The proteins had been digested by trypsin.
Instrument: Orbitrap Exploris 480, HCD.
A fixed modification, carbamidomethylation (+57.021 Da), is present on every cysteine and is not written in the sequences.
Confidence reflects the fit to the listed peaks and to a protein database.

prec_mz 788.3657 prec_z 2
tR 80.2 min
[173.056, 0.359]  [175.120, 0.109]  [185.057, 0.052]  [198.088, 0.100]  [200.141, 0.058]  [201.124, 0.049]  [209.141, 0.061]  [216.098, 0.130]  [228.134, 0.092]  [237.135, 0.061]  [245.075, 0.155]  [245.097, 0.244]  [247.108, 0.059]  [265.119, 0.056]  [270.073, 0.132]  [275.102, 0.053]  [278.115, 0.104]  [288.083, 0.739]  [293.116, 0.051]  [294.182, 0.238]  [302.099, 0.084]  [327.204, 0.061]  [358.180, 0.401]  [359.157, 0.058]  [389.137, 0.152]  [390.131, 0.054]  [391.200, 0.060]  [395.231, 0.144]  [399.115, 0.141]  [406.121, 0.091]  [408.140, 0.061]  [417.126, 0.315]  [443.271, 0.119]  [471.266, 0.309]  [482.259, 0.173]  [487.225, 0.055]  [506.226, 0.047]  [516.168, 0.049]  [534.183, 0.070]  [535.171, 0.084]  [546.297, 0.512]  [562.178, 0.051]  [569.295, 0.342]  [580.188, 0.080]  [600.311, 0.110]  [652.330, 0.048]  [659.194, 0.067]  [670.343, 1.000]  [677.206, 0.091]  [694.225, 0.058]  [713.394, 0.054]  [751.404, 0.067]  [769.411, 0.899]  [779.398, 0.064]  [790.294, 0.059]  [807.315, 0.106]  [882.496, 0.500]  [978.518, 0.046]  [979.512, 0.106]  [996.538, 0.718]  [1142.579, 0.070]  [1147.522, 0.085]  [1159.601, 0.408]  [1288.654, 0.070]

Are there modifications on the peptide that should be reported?
The answer is no.

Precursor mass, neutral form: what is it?
1574.717 Da = 2 × (m/z − 1.00728).

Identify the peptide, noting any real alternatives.
DGDEYNLVTSSTFK (very high)

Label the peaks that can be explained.
- y6, 670.343
- y7, 769.411
- b3, 288.083
- y9, 996.538
- y8, 882.496
- y10, 1159.601
- b2, 173.056
- y5, 569.295
- b4, 417.126
- y2, 294.182
- y4, 482.259
- y3, 395.231
- b4-H2O, 399.115
- b3-H2O, 270.073
- y9-NH3, 979.512
- b7, 807.315
- int YN, 278.115
- int NL, 228.134
- b6-NH3, 677.206
- int GDE, 302.099
- b5, 580.188
- y10-NH3, 1142.579
- y11, 1288.654
- y7-H2O, 751.404
- int NLV, 327.204
- int DEY, 408.140
- int YNL, 391.200
- b7-NH3, 790.294
- int NL-CO, 200.141
- int EY-CO, 265.119
- int DEY-H2O, 390.131
- int EY-H2O, 275.102
- b5-H2O, 562.178
- int EY, 293.116
- int VT, 201.124
- y6-H2O, 652.330